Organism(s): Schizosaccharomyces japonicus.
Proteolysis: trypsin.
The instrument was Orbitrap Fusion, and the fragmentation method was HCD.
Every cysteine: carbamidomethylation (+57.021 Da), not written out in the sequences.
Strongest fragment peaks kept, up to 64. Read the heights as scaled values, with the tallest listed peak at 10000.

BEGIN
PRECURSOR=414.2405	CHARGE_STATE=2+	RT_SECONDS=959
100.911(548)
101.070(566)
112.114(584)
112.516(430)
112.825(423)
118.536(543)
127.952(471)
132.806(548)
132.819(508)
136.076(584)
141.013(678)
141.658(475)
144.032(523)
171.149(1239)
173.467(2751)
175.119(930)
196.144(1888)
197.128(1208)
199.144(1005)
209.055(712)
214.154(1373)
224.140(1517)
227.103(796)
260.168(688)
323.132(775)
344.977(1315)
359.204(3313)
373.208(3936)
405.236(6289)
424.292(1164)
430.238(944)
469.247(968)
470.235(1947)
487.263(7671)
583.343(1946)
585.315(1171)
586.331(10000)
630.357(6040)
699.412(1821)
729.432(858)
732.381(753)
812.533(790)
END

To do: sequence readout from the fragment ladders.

The precursor at m/z 414.2405, charge 2+, has a neutral mass of 826.466 Da.

y ions, from the C-terminus, starting at water plus a proton (19.018):
y1 175.119: +156.101 = R
y3 359.204: +184.085 = a gap that may be P + S (this step gives no order)
y4 487.263: +128.059 = Q
y5 586.331: +99.068 = V
y6 699.412: +113.081 = L/I
Between the last y ion and the whole peptide (MH+): 128.06 = Q

Reading, N- to C-terminus: QLVQ<184.085>R (unresolved stretches are given as masses). Any L could be I.

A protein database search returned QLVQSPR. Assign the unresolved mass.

Gap 184.085 -> SP (184.085)
Total: 826.466 Da calculated, 826.466 Da from the precursor.

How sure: 99%
Explained peaks: y1 (175.119), y3 (359.204), y4 (487.263), y5 (586.331), y6 (699.412), y4-18 (469.247), y4-17 (470.235), b2-18 (224.140), a1 (101.070), a2 (214.154), parent-18^2 (405.236)